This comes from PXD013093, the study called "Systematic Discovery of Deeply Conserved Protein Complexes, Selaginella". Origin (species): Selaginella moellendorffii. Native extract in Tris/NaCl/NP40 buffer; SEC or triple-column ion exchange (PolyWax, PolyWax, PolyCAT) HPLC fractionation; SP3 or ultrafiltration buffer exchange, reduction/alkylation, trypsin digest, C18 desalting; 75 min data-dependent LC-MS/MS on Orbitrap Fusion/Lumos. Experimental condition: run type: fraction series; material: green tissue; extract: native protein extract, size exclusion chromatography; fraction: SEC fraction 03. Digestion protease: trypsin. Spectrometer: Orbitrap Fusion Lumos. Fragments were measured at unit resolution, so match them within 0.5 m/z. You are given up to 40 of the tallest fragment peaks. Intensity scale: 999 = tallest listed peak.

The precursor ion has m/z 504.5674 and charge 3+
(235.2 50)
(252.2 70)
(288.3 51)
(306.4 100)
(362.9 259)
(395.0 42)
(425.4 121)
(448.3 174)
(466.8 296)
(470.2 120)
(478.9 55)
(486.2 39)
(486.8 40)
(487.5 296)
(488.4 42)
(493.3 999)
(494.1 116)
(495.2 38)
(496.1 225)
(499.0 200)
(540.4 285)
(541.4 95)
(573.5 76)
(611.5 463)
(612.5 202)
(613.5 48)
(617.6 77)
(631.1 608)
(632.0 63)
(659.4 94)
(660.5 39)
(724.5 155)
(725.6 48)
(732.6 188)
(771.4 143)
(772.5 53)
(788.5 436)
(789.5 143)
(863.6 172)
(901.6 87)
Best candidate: NHDEYEIADHLR (very high)
Chemical formula: C64H94N20O23 | Mass error: +0.2 ppm | Cleavages seen: 9 of 11 | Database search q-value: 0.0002 | Residues the ladder does not order: E4-Y5, L11-R12
Fragment assignments:
(235.2 50) (b2-NH3)
(252.2 70) (b2)
(288.3 51) (y2)
(306.4 100) (y5++)
(362.9 259) (y6++)
(395.0 42) (b6++)
(425.4 121) (y3)
(448.3 174) (n/a)
(466.8 296) (y11+++)
(470.2 120) (n/a)
(478.9 55) (n/a)
(486.2 39) (n/a)
(486.8 40) (b8++)
(487.5 296) (n/a)
(488.4 42) (n/a)
(493.3 999) (n/a)
(494.1 116) (n/a)
(495.2 38) (n/a)
(496.1 225) (n/a)
(499.0 200) (parent-H2O+++)
(540.4 285) (y4)
(541.4 95) (y4 iso1)
(573.5 76) (y9++)
(611.5 463) (y5)
(612.5 202) (y5 iso1)
(613.5 48) (n/a)
(617.6 77) (n/a)
(631.1 608) (y10++)
(632.0 63) (n/a)
(659.4 94) (b5)
(660.5 39) (n/a)
(724.5 155) (y6)
(725.6 48) (y6 iso1)
(732.6 188) (n/a)
(771.4 143) (n/a)
(772.5 53) (n/a)
(788.5 436) (b6)
(789.5 143) (b6 iso1)
(863.6 172) (n/a)
(901.6 87) (b7)